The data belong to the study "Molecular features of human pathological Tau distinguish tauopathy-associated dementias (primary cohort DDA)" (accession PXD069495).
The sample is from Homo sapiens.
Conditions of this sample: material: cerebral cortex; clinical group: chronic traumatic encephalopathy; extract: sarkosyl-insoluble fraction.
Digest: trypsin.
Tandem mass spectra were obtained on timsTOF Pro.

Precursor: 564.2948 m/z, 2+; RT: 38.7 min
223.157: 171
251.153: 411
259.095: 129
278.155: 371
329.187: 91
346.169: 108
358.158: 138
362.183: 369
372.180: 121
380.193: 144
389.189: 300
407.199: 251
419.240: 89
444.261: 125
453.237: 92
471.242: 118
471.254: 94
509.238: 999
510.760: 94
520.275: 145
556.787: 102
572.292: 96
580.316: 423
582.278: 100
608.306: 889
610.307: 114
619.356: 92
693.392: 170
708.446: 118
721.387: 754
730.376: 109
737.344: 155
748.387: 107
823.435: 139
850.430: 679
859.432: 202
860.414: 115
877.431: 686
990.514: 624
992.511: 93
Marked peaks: y2 +MK (278.155); y3 +E (407.199); y4 +L (520.275); y5 +V (619.356); y6 +E (748.387); y7 +E (877.431); y8 +L (990.514); b2 +HL (251.153); b3 +E (380.193); b4 +E (509.238); b5 +V (608.306); b6 +L (721.387); b7 +E (850.430); y3-H2O (389.189); y6-H2O (730.376); y7-H2O (859.432); y7-NH3 (860.414); b3-H2O (362.183); a2 (223.157); a6 (693.392); int EEV (358.158); int LEEV (471.242)
Candidates, best first:
  HLEEVLEMK (high)
Monoisotopic mass: 1126.5692 Da
Mass error: +5.1 ppm
Bond coverage: 7 of 8
From protein: ELKS/Rab6-interacting/CAST family member 1 (ERC1, Q8IUD2)
Residues whose order the peaks leave open: M8-K9